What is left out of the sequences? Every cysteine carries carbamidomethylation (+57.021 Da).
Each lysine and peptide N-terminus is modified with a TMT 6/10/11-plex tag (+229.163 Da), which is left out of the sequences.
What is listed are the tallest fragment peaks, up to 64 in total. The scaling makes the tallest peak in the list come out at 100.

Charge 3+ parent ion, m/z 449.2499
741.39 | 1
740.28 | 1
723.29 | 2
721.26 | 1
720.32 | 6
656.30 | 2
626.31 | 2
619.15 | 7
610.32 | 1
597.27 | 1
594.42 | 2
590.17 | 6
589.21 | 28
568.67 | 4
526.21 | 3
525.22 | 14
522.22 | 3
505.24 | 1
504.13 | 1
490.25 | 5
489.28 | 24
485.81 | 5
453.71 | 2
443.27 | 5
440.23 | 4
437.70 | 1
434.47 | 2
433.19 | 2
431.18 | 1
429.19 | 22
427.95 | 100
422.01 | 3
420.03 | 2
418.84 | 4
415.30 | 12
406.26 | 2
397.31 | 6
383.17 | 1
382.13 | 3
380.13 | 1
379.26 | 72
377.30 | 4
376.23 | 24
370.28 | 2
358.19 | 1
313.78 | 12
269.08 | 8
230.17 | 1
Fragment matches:
376.23: y(1)+
489.28: y(2)+
313.78: y(3)++
379.26: y(4)++
589.21: b(3)+
720.32: b(4)+
427.95: y(5)-H2O++
490.25: y(2)+ isotope
590.17: b(3)+ isotope
721.26: b(4)+ isotope
Top hit: M[Oxidation]PDMHIK (strong, 95%)
Precursor error: -1.5 ppm
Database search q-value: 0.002
Protein: AHNAK nucleoprotein (Ahnak, E9Q616)
Residues: 4227-4233
Observed mass: 1344.728 Da
Order not fixed by the main ion series: M1-D3

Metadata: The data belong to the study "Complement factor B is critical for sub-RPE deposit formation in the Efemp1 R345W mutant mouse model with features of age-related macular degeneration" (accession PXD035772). The sample was taken from Mus musculus. The study tests whether alternative complement pathway factor B (Cfb) is needed for sub-RPE deposit formation in Efemp1 R345W knock-in mice, a model with features of age-related macular degeneration. Eye proteomes from aged mice of different genotypes were compared by TMT11 multiplexed quantitative proteomics. All runs are fractions of one pooled labelled sample. Proteins were subjected to digestion with trypsin. Fragmentation by CID; spectra measured on Orbitrap Fusion Lumos. MS2 resolution: low (0.5 m/z tolerance).